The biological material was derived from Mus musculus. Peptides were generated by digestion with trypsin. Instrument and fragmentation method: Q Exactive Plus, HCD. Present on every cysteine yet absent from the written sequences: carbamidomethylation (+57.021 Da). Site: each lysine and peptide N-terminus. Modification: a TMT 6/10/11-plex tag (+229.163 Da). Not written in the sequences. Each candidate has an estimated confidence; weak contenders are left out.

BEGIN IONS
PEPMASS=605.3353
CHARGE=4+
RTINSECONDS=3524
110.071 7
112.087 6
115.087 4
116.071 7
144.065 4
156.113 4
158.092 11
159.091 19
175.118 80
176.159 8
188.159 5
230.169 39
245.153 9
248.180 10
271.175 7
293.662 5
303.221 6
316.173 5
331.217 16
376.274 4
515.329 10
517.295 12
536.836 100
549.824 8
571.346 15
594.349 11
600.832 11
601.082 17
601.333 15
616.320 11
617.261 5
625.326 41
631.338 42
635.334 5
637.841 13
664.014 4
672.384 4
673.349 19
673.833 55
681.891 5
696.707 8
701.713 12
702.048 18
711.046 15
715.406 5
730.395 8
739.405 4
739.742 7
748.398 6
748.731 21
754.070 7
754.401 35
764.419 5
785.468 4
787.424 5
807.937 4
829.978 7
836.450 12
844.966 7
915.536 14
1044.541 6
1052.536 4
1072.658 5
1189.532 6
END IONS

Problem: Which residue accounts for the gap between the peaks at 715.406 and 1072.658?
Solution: The peaks are 357.252 apart, matching lysine (K) with a TMT 6/10/11-plex tag with residue mass 357.258.

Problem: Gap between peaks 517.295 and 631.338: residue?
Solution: The gap is 114.043, which matches asparagine (N), residue mass 114.043.

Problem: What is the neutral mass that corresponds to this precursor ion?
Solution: 2417.312 Da, the result of (m/z minus 1.00728) times 4.

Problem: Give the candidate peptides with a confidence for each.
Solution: TWNVGSSNRN(deam)KAENLLR (confidence 0.99)

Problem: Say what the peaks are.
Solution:
imm R-NH3: 112.09
y1-NH3: 158.09
imm W: 159.09
y1: 175.12
intact tag: 230.17
y2-NH3: 271.18
a1: 303.22
b1: 331.22
y4: 515.33
b2: 517.30
y7^2: 536.84
y8^2: 594.35
precursor-H2O^4: 600.83
precursor-NH3^4: 601.08
precursor-NH3^4 M+1: 601.33
b9^2: 616.32
b3: 631.34
b13^3: 635.33
KAEN internal: 672.38
b14^3: 673.35
b10^2: 673.83
y16^3: 696.71
b15^3: 711.05
y6: 715.41
y11-NH3^2: 764.42
b5: 787.42
y12-NH3^2: 807.94
y13-NH3^2: 836.45
y13^2: 844.97
y7: 1072.66

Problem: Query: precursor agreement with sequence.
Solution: Calc. m/z 605.3368, error -2.5 ppm.

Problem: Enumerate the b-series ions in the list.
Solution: b1, b2, b3, b5, b9, b10, b13, b14 and b15.